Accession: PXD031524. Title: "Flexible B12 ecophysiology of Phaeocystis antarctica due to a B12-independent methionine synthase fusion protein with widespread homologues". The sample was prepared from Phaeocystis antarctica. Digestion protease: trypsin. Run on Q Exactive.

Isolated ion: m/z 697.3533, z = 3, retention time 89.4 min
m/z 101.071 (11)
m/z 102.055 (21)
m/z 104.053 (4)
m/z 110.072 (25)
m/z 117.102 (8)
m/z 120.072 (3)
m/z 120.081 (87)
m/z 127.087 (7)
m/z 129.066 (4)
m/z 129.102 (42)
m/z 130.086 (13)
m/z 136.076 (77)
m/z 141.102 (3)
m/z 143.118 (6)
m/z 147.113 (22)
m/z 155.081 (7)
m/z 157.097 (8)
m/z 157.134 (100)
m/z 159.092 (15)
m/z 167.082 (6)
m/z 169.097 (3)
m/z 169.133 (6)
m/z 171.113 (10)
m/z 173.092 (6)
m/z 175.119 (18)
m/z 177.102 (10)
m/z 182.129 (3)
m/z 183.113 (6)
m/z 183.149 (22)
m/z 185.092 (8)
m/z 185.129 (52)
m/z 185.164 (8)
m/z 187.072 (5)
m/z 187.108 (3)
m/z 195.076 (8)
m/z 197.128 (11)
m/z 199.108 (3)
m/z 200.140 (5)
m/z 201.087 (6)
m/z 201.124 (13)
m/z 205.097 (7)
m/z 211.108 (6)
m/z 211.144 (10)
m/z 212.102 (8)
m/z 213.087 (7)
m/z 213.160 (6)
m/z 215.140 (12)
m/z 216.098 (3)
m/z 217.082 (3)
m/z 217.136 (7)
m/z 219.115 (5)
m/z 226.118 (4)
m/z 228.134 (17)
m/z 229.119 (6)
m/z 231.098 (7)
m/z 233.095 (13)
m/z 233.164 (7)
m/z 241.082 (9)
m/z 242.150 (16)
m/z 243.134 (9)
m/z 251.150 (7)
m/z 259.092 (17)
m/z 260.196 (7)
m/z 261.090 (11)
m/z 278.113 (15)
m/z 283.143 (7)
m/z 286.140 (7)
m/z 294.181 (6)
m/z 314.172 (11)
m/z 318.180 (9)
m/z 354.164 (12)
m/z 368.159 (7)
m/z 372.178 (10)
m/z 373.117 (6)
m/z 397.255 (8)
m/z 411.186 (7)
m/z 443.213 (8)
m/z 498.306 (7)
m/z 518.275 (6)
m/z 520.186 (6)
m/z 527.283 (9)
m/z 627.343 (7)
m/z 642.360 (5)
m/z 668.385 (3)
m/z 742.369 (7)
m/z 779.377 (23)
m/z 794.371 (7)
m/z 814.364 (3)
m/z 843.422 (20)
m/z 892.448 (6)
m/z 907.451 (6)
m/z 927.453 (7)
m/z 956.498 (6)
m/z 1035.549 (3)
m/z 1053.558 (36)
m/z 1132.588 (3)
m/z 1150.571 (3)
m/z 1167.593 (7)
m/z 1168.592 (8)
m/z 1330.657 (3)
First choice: AIEELGFYNPLTDETHLK
Assignment confidence: high
Modifications: none | Calculated monoisotopic mass: 2089.0368 Da | Intensity explained: 68% | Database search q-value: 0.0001 | Organism: Phaeocystis antarctica | Residues the ladder does not order: A1-I2, L5-F7
Fragment assignments:
m/z 102.055: imm(E)
m/z 110.072: imm(H)
m/z 120.081: imm(F)
m/z 129.102: y1-18
m/z 130.086: y1-17
m/z 136.076: imm(Y)
m/z 143.118: int. LG-28
m/z 147.113: y1
m/z 157.134: a2
m/z 171.113: int. LG
m/z 177.102: int. GF-28
m/z 183.149: int. PL-28
m/z 185.129: b2
m/z 197.128: int. LT-18
m/z 205.097: int. GF
m/z 211.144: int. PL
m/z 212.102: int. NP
m/z 213.087: int. ET-18
m/z 215.140: int. LT
m/z 217.082: int. TD
m/z 231.098: int. ET
m/z 241.082: int. EE-18
m/z 243.134: int. IE
m/z 251.150: int. HL
m/z 259.092: int. EE
m/z 260.196: y2
m/z 278.113: int. YN
m/z 314.172: b3
m/z 318.180: int. LGF
m/z 354.164: int. IEE-18
m/z 368.159: int. GFY
m/z 372.178: int. IEE
m/z 397.255: y3
m/z 443.213: b4
m/z 498.306: y4
m/z 518.275: y9-18^2
m/z 527.283: y9^2
m/z 627.343: y5
m/z 742.369: y6
m/z 843.422: y7
m/z 956.498: y8
m/z 1035.549: y9-18
m/z 1053.558: y9
m/z 1150.571: y10-17
m/z 1167.593: y10
m/z 1168.592: y10 isotope
m/z 1330.657: y11